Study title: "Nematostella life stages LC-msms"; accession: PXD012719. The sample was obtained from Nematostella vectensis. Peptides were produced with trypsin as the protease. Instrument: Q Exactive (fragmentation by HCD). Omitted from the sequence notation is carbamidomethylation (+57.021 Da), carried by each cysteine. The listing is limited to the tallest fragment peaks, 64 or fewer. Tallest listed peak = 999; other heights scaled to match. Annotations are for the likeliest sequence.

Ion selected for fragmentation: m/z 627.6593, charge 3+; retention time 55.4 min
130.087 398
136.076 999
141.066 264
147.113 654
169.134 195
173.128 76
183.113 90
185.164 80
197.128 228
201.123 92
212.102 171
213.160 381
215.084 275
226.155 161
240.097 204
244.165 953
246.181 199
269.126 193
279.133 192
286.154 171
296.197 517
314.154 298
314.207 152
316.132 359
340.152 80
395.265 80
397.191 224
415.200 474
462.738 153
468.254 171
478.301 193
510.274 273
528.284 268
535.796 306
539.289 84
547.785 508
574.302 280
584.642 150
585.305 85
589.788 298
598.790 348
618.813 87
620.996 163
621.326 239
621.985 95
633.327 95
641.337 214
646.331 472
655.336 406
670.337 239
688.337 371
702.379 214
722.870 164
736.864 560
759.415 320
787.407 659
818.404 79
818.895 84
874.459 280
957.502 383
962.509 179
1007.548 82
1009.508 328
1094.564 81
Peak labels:
* 130.087 = y1-NH3
* 136.076 = imm Y
* 147.113 = y1
* 246.181 = y2
* 269.126 = b2-NH3
* 286.154 = b2
* 462.738 = b8 2+
* 539.289 = LYYV internal
* 547.785 = y9 2+
* 584.642 = y15 3+
* 589.788 = b11-H2O 2+
* 598.790 = b11 2+
* 621.985 = precursor-NH3 3+
* 646.331 = b12-H2O 2+
* 655.336 = b12 2+
* 670.337 = b6-H2O
* 688.337 = b6
* 736.864 = b13 2+
* 759.415 = a7
* 787.407 = b7
* 818.404 = b14 2+
* 957.502 = y8
* 1094.564 = y9
Matches: {"ERPAYAVHGNTLYYVK": "almost certain"}
PTMs: none
Elemental formula: C87H129N23O24
Precursor mass error: -1.1 ppm
Intensity explained: 46%
Cleavages seen: 10 of 15
Species: Nematostella vectensis
Residues whose order the peaks leave open: P3-A6, G9-T11